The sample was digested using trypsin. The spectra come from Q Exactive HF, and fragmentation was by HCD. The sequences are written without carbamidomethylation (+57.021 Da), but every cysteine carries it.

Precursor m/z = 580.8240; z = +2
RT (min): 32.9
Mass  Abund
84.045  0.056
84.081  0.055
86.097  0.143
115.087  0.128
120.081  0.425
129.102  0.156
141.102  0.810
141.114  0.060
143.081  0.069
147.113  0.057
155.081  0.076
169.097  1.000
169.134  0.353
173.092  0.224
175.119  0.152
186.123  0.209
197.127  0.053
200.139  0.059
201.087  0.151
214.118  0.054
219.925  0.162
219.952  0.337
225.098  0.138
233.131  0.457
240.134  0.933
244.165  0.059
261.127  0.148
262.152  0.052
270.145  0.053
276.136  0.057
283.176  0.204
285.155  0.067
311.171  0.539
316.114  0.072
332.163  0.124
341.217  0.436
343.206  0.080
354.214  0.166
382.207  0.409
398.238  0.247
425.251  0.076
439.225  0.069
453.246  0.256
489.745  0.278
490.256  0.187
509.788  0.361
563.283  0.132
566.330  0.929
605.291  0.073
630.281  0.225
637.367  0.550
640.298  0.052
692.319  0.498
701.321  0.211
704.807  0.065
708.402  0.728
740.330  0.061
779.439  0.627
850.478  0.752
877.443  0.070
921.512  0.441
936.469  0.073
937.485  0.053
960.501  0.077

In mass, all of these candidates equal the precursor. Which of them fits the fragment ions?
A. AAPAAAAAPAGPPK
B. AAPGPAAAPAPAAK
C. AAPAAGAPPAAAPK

A, i.e. AAPAAAAAPAGPPK. b and y ions matched: 16 for A, 5 for B and 11 for C.

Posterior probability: 0.99
Peak labels: 147.113 y1 +K, 244.165 y2 +P, 341.217 y3 +P, 398.238 y4 +G, 566.330 y6 +PA, 637.367 y7 +A, 708.402 y8 +A, 779.439 y9 +A, 850.478 y10 +A, 921.512 y11 +A, 509.788 y12(2+) +P, 143.081 b2 +AA, 240.134 b3 +P, 311.171 b4 +A, 382.207 b5 +A, 453.246 b6 +A, 129.102 y1-18, 115.087 a2, 283.176 a4, 354.214 a5, 425.251 a6, 141.102 internal AP-28, 155.081 internal GP, 169.097 internal AP, 214.118 internal AAA, 285.155 internal AAAA, 84.081 Imm-K-17